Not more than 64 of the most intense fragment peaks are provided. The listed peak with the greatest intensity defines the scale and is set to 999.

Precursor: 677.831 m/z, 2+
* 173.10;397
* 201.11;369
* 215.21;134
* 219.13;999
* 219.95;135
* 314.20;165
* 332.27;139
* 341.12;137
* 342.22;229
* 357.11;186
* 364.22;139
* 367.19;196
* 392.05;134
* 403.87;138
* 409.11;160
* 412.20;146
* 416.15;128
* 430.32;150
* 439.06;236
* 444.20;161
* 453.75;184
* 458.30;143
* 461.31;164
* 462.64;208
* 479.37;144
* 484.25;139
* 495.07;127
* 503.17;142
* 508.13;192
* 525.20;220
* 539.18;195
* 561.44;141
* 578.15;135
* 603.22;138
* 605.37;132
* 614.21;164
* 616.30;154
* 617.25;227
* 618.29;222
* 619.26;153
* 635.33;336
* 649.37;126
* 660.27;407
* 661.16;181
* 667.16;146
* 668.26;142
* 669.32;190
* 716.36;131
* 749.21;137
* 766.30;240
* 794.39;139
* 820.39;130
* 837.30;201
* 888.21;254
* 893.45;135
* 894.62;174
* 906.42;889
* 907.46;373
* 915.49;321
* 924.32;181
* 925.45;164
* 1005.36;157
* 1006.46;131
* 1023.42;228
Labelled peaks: 219.13 y2 +SI, 332.27 y3 +L, 357.11 b3 +QDI, 635.33 b5 +YD, 766.30 b6 +M, 837.30 b7 +A, 924.32 b8 +S, 1023.42 b9 +V, 201.11 y2-H2O, 314.20 y3-H2O, 503.17 b4-NH3, 617.25 b5-H2O, 749.21 b6-NH3, 906.42 b8-H2O, 1005.36 b9-H2O, 907.46 b8-H2O isotope
Peptide: QDIYDMASVLSI (confident)
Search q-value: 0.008
Observed mass: 1353.647 Da

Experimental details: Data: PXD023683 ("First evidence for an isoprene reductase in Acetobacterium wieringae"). An anaerobic enrichment culture dominated by Acetobacterium wieringae (with a minor Comamonas sp.) was grown on H2/bicarbonate with or without isoprene to find proteins involved in isoprene reduction to methylbutene. Label-free comparative metaproteomics of replicate cultures from both conditions was combined with metagenome-assembled genomes. Sample details: organism: enrichment culture (Acetobacterium wieringae and Comamonas sp.); material: cells; medium: H2/bicarbonate minimal medium; treatment: no isoprene; time: 10 days. For digestion, trypsin was used. The fragmentation method was HCD, and the measurements were made on Orbitrap Fusion Lumos. MS2 resolution: low (0.5 m/z tolerance).